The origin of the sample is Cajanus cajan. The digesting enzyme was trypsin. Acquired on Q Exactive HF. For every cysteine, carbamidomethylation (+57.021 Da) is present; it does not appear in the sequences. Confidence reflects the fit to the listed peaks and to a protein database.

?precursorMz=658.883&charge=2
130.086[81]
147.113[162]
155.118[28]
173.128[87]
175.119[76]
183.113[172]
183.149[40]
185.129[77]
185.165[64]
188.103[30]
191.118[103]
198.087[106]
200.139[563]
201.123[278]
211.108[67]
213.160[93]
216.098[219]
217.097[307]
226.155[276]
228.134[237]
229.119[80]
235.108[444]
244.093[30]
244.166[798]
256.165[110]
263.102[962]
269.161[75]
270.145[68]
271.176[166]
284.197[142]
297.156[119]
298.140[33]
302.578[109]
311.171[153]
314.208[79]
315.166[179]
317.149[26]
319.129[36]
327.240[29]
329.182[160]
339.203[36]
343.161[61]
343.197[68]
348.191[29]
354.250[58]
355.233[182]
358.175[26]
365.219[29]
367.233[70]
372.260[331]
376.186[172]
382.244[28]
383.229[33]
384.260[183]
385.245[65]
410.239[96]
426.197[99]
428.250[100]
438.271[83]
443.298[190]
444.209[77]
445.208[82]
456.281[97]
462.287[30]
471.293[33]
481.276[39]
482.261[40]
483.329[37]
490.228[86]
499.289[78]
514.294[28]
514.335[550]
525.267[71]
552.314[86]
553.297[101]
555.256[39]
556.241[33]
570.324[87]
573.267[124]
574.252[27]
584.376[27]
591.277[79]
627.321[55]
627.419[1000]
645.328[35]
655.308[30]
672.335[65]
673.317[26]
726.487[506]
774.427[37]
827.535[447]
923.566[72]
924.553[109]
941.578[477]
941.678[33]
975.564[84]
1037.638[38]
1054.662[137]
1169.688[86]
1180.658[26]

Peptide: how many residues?
The peptide is 12 residues long.

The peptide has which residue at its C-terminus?
K (lysine).

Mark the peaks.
[(147.113, "y1"), (244.166, "y2"), (372.260, "y3"), (443.298, "y4"), (514.335, "y5"), (627.419, "y6"), (726.487, "y7"), (827.535, "y8"), (941.578, "y9"), (471.293, "y9(2+)"), (1054.662, "y10"), (1169.688, "y11"), (263.102, "b2"), (376.186, "b3"), (490.228, "b4"), (591.277, "b5"), (130.086, "y1-NH3"), (226.155, "y2-H2O"), (354.250, "y3-H2O"), (355.233, "y3-NH3"), (923.566, "y9-H2O"), (924.553, "y9-NH3"), (462.287, "y9-H2O(2+)"), (1037.638, "y10-NH3"), (358.175, "b3-H2O"), (573.267, "b5-H2O"), (574.252, "b5-NH3"), (672.335, "b6-H2O"), (673.317, "b6-NH3"), (235.108, "a2"), (348.191, "a3"), (173.128, "int(TV-CO)"), (183.113, "int(TV-H2O)"), (185.129, "int(IA)"), (185.165, "int(VI-CO)"), (188.103, "int(NT-CO)"), (198.087, "int(NT-H2O)"), (200.139, "int(AK)"), (201.123, "int(TV)"), (213.160, "int(VI)"), (216.098, "int(NT)"), (228.134, "int(LN)"), (229.119, "int(DL)"), (256.165, "int(IAA)"), (271.176, "int(AAK)"), (284.197, "int(VIA)"), (297.156, "int(NTV-H2O)"), (311.171, "int(LNT-H2O)"), (314.208, "int(TVI)"), (315.166, "int(NTV)"), (329.182, "int(LNT)"), (343.161, "int(DLN)"), (384.260, "int(IAAK)"), (385.245, "int(TVIA)"), (428.250, "int(LNTV)"), (444.209, "int(DLNT)")]

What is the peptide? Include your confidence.
FDLNTVIAAKPK
Confidence: 0.99

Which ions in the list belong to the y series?
y1, y2, y3, y4, y5, y6, y7, y8, y9, y10 and y11.

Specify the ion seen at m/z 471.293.
Assignment for m/z 471.293: y9(2+), i.e. the last 9 residues (NTVIAAKPK), charge 2+.

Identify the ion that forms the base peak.
Assignment for m/z 627.419: y6, i.e. the last 6 residues (IAAKPK), charge 1+.

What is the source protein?
16 kDa subunit of oxygen evolving system of photosystem II (KK1_015520, A0A151SZ67), residues 174 to 185.